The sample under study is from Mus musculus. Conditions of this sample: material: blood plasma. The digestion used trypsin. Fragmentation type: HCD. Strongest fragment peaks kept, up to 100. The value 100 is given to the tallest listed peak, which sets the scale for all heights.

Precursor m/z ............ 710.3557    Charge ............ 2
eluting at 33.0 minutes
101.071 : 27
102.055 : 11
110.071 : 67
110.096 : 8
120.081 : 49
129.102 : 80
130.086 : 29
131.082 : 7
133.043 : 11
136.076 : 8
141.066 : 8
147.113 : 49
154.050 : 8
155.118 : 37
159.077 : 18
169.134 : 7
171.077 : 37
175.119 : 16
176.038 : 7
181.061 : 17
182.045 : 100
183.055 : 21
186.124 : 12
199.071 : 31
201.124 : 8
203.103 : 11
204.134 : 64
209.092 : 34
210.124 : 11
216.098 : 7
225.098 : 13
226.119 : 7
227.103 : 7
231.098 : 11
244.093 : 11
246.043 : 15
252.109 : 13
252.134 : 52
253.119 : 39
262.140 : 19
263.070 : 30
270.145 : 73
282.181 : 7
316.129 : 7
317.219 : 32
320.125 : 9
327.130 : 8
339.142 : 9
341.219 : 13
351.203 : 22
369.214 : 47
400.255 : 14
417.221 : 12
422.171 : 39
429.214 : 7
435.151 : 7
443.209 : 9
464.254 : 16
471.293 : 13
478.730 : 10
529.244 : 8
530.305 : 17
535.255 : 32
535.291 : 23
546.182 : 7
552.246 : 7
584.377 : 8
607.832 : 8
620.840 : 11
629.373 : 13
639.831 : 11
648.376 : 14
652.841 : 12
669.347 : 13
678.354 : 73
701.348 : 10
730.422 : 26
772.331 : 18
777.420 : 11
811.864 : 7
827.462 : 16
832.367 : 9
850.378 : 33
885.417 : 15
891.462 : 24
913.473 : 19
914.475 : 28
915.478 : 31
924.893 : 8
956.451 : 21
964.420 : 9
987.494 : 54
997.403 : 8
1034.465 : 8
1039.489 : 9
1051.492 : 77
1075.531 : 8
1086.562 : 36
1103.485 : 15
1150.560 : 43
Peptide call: (+26)-DKVC(cam)NELAM(ox)LGK, probability 85%
Modified residues: an acetaldehyde adduct on the N-terminus, carbamidomethylation on C4 and oxidation on M9
Theoretical neutral mass: 1418.6898 Da
Mass error: +5.0 ppm
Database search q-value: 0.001
Protein: Vitamin D-binding protein (Gc, P21614)
Residues: 26-37
Observed mass: 1418.697 Da
Residues whose order the peaks leave open: none
Peaks accounted for:
m/z 129.102: y1-18
m/z 1051.492: y9
m/z 270.145: b2
m/z 678.354: precursor-64^2+
m/z 204.134: y2
m/z 987.494: y9-64
m/z 252.134: b2-18
m/z 147.113: y1
m/z 369.214: b3
m/z 1150.560: y10
m/z 253.119: b2-17
m/z 1086.562: y10-64
m/z 317.219: y3
m/z 130.086: y1-17
m/z 891.462: y8
m/z 535.291: y5
m/z 351.203: b3-18
m/z 956.451: b8
m/z 772.331: b6
m/z 464.254: y4
m/z 827.462: y8-64
m/z 1103.485: b9
m/z 885.417: b7
m/z 400.255: y4-64
m/z 648.376: y6
m/z 471.293: y5-64
m/z 341.219: a3
m/z 186.124: y2-18
m/z 777.420: y7
m/z 133.043: immonium C(cam)
m/z 639.831: y11^2+
m/z 102.055: immonium E
m/z 478.730: b8^2+
m/z 701.348: precursor-18^2+
m/z 443.209: b7^2+
m/z 1039.489: b9-64
m/z 529.244: b4
m/z 607.832: y11-64^2+
m/z 584.377: y6-64
m/z 1034.465: y9-17
m/z 552.246: b9^2+